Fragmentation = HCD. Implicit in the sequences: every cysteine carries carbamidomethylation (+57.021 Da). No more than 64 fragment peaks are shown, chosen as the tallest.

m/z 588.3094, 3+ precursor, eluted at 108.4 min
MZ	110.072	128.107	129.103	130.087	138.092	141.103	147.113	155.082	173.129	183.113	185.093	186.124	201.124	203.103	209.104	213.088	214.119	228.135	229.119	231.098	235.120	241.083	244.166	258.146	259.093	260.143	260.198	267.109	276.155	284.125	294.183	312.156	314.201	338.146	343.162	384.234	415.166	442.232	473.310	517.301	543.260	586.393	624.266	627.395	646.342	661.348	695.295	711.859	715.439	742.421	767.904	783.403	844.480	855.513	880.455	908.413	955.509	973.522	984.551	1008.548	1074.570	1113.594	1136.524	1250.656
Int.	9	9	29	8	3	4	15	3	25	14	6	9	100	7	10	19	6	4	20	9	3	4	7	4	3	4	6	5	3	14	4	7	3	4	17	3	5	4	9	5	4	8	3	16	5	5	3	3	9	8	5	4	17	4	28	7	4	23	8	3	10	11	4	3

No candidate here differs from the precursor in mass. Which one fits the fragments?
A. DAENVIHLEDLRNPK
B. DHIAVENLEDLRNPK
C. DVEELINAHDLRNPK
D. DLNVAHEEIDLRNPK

It is D, DLNVAHEEIDLRNPK. b and y ions matched to peaks: 7 for A, 7 for B, 6 for C and 16 for D.

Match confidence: 99%
Matched peaks: {"201.124": "a2", "129.103": "y1-H2O", "229.119": "b2", "343.162": "b3", "627.395": "y5", "147.113": "y1", "1113.594": "y9", "209.104": "int(AH)", "186.124": "int(NV-CO)", "231.098": "int(EE-CO)", "110.072": "imm H", "742.421": "y6", "984.551": "y8", "130.087": "y1-NH3", "244.166": "y2", "908.413": "b8", "214.119": "int(NV)", "661.348": "y11 2+", "267.109": "int(HE)", "767.904": "y13 2+", "855.513": "y7", "338.146": "int(AHE)", "1136.524": "b10", "241.083": "int(EE-H2O)", "228.135": "int(LN)", "442.232": "b4", "384.234": "int(LRN)", "314.201": "y5 2+", "259.093": "int(EE)", "1250.656": "y10"}